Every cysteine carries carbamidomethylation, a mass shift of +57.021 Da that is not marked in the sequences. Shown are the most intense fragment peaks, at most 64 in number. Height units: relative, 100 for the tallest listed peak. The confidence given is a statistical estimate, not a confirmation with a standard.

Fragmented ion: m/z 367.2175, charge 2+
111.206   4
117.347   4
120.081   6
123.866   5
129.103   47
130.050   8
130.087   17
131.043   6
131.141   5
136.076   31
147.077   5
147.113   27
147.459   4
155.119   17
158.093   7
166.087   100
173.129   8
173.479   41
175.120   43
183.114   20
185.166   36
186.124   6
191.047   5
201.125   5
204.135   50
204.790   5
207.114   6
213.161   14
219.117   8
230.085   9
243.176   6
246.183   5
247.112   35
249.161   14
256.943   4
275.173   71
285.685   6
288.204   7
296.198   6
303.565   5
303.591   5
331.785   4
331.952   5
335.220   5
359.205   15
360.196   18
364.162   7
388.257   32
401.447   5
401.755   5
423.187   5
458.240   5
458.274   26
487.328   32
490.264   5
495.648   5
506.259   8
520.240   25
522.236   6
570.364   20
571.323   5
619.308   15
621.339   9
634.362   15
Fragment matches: y1 +K = 147.113 | y2 +G = 204.135 | y3 +A = 275.173 | y4 +I = 388.257 | y5 +V = 487.328 | y6 +M[+15.9949] = 634.362 | b2 +VM[+15.9949] = 247.112 | y1-H2O = 129.103 | y1-NH3 = 130.087 | y2-H2O = 186.124 | y6-CH4SO = 570.364 | b2-CH4SO = 183.114 | a2 = 219.117 | prec-CH4SO(2+) = 335.220 | int(M[+15.9949]VI) = 360.196
Peptide: VM[+15.9949]VIAGK 99%
Modifications: oxidation on M2
Bond coverage: 6 of 6
Species: Nitratidesulfovibrio vulgaris
Neutral mass: 732.420 Da

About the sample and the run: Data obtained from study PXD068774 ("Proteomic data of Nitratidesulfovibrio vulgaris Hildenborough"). Sample source (organism): Nitratidesulfovibrio vulgaris str. Hildenborough. Experimental condition: strain: Hildenborough DSM 644; material: whole cell pellet; treatment: no sulfamethoxazole; dose: 0 µM; medium: hydrogen, acetate, sulfate; time: day 31, late stationary phase; extract: tryptic digest of crude extract. Protein cleavage by trypsin. Fragmentation: HCD; instrument: Orbitrap Fusion.